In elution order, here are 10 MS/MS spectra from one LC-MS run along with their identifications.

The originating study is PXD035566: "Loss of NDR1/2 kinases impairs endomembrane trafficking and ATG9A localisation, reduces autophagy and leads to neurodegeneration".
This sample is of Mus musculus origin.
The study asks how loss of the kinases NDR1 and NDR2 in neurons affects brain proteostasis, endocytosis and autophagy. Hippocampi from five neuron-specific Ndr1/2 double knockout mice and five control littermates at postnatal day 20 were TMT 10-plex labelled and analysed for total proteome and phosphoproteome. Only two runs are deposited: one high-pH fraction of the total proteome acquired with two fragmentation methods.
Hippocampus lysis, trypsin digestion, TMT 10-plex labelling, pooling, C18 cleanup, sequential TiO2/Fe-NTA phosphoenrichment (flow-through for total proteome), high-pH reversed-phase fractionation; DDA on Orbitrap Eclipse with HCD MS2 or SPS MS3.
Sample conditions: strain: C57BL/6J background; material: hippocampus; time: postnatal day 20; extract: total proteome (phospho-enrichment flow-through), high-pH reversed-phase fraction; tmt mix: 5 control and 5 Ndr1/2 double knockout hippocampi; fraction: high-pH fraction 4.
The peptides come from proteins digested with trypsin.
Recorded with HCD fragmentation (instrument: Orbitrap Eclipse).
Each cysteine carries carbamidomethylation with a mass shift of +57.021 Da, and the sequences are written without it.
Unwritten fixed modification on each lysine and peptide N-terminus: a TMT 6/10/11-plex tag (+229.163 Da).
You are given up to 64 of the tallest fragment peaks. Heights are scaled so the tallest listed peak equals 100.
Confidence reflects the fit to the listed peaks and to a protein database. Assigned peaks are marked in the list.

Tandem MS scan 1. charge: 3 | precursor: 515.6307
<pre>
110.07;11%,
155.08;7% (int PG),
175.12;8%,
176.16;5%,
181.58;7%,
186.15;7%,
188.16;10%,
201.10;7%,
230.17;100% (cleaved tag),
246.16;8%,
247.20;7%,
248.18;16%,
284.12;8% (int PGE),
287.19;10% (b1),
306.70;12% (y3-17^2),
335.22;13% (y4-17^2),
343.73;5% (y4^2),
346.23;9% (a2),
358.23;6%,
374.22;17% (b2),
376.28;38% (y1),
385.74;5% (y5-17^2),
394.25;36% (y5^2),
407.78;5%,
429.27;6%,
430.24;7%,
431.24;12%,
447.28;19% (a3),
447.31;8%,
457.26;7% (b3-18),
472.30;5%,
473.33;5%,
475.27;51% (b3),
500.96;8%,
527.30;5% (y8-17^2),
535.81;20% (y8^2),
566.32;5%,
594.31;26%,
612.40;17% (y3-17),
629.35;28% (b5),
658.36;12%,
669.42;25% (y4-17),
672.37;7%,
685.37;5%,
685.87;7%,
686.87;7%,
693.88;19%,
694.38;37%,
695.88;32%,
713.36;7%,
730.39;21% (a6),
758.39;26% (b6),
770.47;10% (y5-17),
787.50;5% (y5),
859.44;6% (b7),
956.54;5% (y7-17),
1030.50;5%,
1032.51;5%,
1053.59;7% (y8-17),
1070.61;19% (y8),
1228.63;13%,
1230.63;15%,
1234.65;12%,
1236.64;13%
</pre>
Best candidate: GSTPGETGPRK
Match probability: 99%
Precursor error: -1.4 ppm; Explained intensity: 59%

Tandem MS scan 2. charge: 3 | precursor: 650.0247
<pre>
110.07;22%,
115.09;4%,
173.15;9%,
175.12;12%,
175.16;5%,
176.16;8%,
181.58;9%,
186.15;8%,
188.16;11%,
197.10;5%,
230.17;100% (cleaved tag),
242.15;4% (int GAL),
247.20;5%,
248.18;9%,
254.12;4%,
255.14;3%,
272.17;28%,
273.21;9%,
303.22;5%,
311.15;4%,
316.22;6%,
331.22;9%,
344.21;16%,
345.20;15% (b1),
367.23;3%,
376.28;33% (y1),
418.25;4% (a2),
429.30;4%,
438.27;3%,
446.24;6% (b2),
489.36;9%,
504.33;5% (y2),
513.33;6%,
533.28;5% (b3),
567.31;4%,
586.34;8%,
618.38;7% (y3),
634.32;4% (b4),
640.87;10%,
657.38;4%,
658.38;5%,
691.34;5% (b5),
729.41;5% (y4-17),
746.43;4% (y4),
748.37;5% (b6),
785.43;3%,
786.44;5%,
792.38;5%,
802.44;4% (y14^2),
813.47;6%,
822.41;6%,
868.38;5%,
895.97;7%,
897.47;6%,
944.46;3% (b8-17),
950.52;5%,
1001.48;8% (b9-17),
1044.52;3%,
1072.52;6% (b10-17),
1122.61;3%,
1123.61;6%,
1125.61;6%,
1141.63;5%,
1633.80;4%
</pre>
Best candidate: DTSTGGGRGALQNQK
Match probability: 99%
Precursor error: -0.9 ppm; Explained intensity: 41%

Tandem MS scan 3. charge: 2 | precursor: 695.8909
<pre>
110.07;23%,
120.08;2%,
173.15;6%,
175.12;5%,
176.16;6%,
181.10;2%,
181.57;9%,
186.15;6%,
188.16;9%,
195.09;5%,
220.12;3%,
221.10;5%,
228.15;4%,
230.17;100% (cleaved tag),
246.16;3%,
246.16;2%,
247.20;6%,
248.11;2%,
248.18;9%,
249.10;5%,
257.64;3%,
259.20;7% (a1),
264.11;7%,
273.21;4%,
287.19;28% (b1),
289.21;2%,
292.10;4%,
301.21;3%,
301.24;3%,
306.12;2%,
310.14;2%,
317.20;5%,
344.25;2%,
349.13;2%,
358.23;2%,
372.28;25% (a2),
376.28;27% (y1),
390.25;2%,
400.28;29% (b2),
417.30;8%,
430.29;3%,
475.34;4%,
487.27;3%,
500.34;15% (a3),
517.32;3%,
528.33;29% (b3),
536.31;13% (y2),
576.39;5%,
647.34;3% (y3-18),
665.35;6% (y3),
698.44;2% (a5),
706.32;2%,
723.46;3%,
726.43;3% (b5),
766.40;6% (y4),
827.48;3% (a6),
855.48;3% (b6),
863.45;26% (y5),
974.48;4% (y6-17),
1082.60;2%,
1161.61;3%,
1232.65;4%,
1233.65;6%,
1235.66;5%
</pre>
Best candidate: GLQPTECK
Match probability: 99%
Precursor error: -1.4 ppm; Explained intensity: 62%

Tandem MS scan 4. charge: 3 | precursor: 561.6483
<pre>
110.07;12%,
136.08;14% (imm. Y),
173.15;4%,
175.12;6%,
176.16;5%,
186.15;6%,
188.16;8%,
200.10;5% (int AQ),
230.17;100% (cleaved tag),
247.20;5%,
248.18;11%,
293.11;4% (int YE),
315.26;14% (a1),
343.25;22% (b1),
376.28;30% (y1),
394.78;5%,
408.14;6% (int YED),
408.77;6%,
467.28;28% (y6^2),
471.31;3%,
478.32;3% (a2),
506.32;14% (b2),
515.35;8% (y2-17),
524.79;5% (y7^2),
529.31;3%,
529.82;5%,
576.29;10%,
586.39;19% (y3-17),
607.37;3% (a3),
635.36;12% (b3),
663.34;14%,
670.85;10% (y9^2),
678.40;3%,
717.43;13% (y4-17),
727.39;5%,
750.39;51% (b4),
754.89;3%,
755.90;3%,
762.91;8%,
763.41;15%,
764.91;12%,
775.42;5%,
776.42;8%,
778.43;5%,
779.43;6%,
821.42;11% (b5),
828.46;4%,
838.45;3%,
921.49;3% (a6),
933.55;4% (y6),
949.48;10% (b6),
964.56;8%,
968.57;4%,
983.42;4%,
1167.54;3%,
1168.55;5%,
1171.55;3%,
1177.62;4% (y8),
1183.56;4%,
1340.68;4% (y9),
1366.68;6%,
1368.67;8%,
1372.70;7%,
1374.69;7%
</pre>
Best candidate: LYEDAQMARK
Match probability: 99%
Precursor error: +0.2 ppm; Explained intensity: 62%

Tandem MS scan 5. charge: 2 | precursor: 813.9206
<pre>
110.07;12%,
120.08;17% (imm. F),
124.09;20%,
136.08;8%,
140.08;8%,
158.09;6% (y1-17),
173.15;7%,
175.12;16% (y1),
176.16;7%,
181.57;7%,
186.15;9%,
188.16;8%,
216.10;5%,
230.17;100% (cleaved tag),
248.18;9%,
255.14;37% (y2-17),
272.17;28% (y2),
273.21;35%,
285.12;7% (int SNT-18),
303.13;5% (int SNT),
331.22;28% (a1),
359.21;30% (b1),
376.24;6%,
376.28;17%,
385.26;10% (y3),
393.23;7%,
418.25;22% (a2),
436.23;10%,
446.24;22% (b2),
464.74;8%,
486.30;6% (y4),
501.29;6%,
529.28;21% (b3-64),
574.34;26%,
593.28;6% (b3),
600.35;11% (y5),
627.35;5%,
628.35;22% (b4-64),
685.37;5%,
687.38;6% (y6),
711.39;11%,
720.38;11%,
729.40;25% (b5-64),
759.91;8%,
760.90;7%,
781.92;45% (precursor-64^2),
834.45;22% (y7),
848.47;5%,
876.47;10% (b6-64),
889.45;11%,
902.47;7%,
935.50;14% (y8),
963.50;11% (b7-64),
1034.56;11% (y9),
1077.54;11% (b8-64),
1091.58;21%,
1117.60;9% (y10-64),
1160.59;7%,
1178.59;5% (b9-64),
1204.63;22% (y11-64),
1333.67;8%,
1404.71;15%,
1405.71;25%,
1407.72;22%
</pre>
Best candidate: ESM[+15.9949]VTFSNTLPR
Match probability: 99%
Precursor error: -1.2 ppm; Explained intensity: 61%

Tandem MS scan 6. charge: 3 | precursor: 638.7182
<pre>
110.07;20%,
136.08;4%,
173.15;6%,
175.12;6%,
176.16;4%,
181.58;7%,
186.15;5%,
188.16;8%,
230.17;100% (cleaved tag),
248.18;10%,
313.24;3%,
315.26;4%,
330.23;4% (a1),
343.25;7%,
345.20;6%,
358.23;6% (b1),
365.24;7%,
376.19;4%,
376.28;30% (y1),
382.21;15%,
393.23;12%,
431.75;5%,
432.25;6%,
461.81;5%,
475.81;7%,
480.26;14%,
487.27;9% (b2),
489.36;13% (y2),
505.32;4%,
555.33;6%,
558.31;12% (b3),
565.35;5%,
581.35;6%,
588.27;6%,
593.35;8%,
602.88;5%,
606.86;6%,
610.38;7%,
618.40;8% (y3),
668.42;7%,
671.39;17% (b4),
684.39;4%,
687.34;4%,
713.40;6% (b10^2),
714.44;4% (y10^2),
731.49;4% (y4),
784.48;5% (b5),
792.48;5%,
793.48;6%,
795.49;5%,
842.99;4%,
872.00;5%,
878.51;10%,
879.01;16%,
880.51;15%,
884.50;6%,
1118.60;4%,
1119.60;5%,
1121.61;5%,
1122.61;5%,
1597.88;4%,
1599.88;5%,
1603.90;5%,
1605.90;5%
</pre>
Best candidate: QEALLRENLELK
Match probability: 99%
Precursor error: -1.2 ppm; Explained intensity: 39%

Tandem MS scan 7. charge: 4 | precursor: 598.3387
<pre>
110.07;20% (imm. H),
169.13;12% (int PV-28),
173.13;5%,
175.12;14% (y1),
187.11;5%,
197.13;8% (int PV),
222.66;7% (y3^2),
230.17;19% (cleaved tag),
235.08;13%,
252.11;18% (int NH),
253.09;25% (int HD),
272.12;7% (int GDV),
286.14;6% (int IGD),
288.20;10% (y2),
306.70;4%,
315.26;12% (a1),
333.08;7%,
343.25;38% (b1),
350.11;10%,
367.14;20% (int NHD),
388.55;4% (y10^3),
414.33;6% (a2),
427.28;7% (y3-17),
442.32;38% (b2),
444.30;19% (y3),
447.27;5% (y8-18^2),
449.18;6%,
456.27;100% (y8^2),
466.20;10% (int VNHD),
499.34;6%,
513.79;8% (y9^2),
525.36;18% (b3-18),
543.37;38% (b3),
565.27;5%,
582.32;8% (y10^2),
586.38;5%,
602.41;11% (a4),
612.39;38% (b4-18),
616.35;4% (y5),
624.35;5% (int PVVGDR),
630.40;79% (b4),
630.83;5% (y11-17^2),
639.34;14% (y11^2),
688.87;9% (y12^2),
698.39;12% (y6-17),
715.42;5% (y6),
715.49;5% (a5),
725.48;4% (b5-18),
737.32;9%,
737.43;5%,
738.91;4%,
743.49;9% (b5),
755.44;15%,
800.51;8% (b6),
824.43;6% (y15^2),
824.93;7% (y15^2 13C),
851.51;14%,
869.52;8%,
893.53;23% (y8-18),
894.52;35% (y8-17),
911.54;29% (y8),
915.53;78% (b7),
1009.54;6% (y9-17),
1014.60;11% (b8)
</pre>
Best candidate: LVTSIGDVVNHDPVVGDRLR
Match probability: 99%
Precursor error: -1.0 ppm; Explained intensity: 88%

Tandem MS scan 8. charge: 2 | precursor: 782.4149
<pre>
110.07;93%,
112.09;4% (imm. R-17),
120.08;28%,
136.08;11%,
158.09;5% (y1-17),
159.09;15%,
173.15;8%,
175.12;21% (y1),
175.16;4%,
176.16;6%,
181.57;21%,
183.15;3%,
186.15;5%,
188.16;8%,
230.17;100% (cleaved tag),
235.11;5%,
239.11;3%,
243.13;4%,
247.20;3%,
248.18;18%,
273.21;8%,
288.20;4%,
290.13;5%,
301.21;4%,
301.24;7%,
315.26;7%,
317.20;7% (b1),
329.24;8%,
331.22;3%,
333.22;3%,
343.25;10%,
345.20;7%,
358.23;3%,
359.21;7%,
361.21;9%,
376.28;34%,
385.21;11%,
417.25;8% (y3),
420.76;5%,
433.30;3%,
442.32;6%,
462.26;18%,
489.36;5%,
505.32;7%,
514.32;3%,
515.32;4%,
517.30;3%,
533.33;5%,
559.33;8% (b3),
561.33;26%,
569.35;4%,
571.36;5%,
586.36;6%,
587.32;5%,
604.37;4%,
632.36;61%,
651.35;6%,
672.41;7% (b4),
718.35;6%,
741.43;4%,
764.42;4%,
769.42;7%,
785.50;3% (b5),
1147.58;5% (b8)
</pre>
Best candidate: SLELLSCDLER
Match probability: 90%
Precursor error: -1.6 ppm; Explained intensity: 23%

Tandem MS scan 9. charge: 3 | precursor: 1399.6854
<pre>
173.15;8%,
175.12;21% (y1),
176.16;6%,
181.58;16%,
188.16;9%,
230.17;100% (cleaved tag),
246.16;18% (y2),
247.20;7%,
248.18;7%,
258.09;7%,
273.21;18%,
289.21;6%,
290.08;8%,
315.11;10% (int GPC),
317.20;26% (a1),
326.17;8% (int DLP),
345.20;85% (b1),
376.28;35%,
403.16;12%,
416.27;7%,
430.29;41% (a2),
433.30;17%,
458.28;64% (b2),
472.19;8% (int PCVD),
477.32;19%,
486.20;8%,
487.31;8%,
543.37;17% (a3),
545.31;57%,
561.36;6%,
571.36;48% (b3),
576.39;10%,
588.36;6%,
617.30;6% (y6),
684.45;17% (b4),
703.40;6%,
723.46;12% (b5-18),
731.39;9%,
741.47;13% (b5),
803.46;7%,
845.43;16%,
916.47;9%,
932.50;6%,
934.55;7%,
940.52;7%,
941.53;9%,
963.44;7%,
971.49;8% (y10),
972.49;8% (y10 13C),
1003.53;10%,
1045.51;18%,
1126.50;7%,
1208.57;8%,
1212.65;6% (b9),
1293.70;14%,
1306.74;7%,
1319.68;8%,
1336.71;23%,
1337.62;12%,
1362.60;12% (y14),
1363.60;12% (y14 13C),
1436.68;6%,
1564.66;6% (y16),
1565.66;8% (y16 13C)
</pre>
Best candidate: DLLLGPCVDLPMTSREPALPLDSDSGSCPGVTANGEAR
Match probability: 90%
Precursor error: -1.1 ppm; Explained intensity: 54%

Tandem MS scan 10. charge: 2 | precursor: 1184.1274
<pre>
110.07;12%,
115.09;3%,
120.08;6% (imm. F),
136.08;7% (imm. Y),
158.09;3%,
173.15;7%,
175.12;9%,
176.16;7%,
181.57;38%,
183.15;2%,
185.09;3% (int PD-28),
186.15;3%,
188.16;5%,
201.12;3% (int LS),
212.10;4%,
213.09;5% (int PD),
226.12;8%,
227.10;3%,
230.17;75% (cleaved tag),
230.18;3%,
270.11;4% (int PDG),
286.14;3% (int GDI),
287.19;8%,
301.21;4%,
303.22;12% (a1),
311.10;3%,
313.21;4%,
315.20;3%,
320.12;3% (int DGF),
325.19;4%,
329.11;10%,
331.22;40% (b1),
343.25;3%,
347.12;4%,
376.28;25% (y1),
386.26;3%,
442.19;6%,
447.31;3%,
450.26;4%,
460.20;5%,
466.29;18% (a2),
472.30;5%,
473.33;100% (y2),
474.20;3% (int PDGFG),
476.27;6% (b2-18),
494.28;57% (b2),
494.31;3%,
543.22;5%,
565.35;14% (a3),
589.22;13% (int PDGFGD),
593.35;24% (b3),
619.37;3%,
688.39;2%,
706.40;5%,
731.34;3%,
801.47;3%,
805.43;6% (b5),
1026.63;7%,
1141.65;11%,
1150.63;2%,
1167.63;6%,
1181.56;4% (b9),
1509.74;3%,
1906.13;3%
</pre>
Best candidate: TYVPDGFGDIVDALSDPK
Match probability: 90%
Precursor error: -0.4 ppm; Explained intensity: 65%